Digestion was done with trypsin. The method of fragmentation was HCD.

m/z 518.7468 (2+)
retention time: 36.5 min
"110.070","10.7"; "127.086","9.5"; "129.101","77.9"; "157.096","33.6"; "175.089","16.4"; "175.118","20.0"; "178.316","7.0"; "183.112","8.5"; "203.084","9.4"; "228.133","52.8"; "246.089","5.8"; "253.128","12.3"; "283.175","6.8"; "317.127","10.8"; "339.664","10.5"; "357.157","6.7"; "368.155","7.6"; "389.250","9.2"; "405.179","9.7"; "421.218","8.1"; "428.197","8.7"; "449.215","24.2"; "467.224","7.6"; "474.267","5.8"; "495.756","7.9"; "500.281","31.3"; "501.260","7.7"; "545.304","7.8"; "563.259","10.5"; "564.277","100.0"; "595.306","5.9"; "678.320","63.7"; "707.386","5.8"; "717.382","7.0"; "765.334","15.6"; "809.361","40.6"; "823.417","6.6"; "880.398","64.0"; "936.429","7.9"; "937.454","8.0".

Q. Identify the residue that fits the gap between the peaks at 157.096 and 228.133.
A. It works out to 71.037, which fits alanine (A) (residue mass 71.037).

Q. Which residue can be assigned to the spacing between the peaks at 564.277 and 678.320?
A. The observed gap, 114.043, agrees with the residue mass of asparagine (N), 114.043.

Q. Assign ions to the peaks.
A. {"110.070": "immonium H", "129.101": "a2", "157.096": "b2", "175.089": "int(AM-CO)", "203.084": "int(AM)", "228.133": "b3", "246.089": "int(MN)", "253.128": "y2", "317.127": "int(AMN)", "339.664": "y6++", "368.155": "y3", "449.215": "y4-H2O", "467.224": "y4", "564.277": "y5", "678.320": "y6", "809.361": "y7", "880.398": "y8"}

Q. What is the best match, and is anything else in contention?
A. GVAMNPVDHP (99%)

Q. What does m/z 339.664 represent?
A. m/z 339.664, ion y6++, the last 6 residues (NPVDHP), charge 2+.